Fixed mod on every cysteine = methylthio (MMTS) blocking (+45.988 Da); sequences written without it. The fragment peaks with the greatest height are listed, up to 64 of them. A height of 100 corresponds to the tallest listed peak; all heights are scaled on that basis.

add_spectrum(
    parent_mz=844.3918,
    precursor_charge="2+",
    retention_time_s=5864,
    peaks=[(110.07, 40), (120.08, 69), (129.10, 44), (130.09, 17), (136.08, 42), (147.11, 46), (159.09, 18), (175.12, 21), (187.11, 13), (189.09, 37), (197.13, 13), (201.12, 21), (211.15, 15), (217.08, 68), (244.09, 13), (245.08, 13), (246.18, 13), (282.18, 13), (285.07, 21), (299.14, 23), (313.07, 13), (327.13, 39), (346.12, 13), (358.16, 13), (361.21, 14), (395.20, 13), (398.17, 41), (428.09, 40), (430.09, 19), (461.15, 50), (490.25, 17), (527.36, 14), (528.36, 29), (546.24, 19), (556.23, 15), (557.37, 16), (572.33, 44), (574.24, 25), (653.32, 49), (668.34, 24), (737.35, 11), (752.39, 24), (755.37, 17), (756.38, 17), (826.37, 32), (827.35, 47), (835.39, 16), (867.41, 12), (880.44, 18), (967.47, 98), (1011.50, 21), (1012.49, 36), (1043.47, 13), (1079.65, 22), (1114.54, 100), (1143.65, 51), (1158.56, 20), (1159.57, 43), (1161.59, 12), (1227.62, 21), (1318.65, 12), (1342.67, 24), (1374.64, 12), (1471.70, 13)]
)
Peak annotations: 120.08 [imm. F], 129.10 [y1-H2O], 130.09 [y1-NH3], 136.08 [imm. Y], 147.11 [y1], 189.09 [a2], 217.08 [b2], 245.08 [int(ED)], 246.18 [y2], 346.12 [b3], 358.16 [int(EDL)], 361.21 [y3], 461.15 [b4], 490.25 [y4], 546.24 [a5], 556.23 [b5-H2O], 574.24 [b5], 653.32 [y5], 752.39 [y6], 835.39 [precursor-H2O^2+], 880.44 [y7], 967.47 [y8], 1114.54 [y9], 1227.62 [y10], 1342.67 [y11], 1471.70 [y12]
Best candidate: SEEDLFSQVYEDVK
Confidence in the match: almost certain
Molecular formula: C74H110N16O29; Calculated monoisotopic mass: 1686.7625 Da; Intensity explained: 50%; Cleavages seen: 12 of 13; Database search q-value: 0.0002; Stretches of unproven order: S1-E2

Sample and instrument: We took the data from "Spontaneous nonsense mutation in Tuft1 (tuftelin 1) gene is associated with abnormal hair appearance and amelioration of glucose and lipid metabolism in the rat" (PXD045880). In terms of species, the sample is from Rattus norvegicus. Proteolytic enzyme: trypsin. Instrument = Orbitrap Exploris 480; fragmentation = HCD.